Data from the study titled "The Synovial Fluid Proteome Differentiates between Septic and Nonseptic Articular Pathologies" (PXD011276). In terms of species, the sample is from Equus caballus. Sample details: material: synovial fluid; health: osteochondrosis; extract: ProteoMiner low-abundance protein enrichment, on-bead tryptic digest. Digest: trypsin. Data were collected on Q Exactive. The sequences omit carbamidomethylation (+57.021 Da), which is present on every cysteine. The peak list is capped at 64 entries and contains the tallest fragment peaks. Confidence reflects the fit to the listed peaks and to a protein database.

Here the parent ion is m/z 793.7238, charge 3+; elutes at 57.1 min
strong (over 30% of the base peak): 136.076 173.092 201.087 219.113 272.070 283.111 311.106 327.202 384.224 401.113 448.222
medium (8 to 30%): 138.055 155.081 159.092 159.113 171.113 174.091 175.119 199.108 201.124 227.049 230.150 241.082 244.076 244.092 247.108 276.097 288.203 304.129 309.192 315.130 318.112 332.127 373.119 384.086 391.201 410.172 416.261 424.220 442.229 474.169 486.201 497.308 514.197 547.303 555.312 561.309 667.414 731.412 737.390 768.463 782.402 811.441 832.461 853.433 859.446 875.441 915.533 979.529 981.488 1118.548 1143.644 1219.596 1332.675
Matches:
1. M(ox)YYSAVDPTKDIFTGLIGPM(ox)K | 0.90
Modified residues: oxidation on M1 and oxidation on M20
Theoretical neutral mass: 2378.1538 Da
Mass error: -1.8 ppm
Intensity explained: 41%
Cleavages seen: 8 of 20
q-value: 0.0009
Protein: Ceruloplasmin (CP, F6PQ46)
Location: 537-557
Precursor neutral mass: 2378.150 Da
Stretches of unproven order: M1-Y2, S4-I12, G15-L16, P19-K21
Ion assignments: 136.076 imm. Y | 230.150 y2-CH4SO | 247.108 b2-CH4SO | 283.111 a2 | 311.106 b2 | 327.202 y3-CH4SO | 384.224 y4-CH4SO | 391.201 y3 | 410.172 b3-CH4SO | 442.229 int. DPTK | 448.222 y4 | 474.169 b3 | 497.308 y5-CH4SO | 555.312 int. PTKDI | 561.309 y5 | 667.414 y7-CH4SO | 731.412 y7 | 768.463 y8-CH4SO | 832.461 y8 | 915.533 y9-CH4SO | 979.529 y9 | 1143.644 y11-CH4SO
Probable co-eluting peptide: AEMADQAAAWLTHQAGFQGAFR (3+, m/z 793.04): 175.119 y1 | 201.087 b2 | 332.127 b3 | 853.433 y8 | 981.488 y9 | 1118.548 y10 | 1219.596 y11 | 1332.675 y12